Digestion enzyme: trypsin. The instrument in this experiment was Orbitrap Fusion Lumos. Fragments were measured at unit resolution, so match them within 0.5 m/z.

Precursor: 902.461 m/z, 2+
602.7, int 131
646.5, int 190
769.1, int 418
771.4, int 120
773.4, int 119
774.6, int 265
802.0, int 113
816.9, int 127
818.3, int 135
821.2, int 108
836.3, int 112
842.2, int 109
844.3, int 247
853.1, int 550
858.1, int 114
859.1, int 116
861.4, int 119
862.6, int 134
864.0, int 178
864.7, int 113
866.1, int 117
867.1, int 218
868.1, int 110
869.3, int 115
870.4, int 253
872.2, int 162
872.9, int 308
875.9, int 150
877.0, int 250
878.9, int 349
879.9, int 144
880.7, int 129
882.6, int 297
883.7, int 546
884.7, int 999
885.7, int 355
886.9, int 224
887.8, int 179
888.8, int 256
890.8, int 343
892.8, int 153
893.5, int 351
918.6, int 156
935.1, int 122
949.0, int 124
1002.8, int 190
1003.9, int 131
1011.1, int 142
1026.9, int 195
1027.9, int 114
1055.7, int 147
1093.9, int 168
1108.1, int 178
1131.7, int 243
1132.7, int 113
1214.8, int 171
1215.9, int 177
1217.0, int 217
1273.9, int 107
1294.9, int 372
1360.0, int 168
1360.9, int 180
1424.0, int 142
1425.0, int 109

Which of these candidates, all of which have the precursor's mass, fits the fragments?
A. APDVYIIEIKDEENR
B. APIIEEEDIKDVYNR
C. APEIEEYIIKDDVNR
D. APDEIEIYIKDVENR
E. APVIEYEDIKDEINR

E
The counts of b and y ions that match are 2 for A, 2 for B, 3 for C, 2 for D and 12 for E.

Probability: 0.99
Fragment assignments: y5 at 646.5 | y6 at 774.6 | y8 at 1002.8 | y9 at 1131.7 | y10 at 1294.9 | y12++ at 769.1 | y14++ at 867.1 | b11 at 1273.9 | prec-H2O++ at 893.5 | y8 M+1 at 1003.9 | y9 M+1 at 1132.7